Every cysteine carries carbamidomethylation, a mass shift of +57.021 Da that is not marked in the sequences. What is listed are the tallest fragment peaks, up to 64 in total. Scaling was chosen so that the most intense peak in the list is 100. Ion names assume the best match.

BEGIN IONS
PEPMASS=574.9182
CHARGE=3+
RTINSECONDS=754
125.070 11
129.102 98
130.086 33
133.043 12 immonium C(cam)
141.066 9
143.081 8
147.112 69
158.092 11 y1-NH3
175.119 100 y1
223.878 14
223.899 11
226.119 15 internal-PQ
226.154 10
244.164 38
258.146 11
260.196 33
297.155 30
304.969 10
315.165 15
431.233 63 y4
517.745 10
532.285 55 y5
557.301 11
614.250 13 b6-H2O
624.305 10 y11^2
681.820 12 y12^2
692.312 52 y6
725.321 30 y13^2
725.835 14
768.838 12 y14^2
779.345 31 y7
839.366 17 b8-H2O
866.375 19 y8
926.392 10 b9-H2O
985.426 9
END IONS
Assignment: EGSSDRPQSSCTGQAR (confidence 0.99)
Mods: only the fixed ones | Formula: C64H107N25O29S | Error: -3.5 ppm | Share of listed intensity explained: 51% | Bonds covered: 10 of 15 | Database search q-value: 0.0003 | Organism: Mus musculus | Observed mass: 1721.733 Da | Order not shown by the fragments: E1-G2, R6-Q8, G13-A15

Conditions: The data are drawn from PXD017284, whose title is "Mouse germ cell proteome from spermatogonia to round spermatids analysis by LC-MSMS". Organism of origin: Mus musculus. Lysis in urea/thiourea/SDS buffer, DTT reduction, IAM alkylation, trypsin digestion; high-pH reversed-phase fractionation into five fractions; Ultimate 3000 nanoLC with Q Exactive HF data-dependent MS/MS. Recorded for this sample: material: male germ cells; time: round spermatids; fraction: fraction 1. Digestion was done with trypsin. MS instrument: Q Exactive HF | fragmentation: HCD.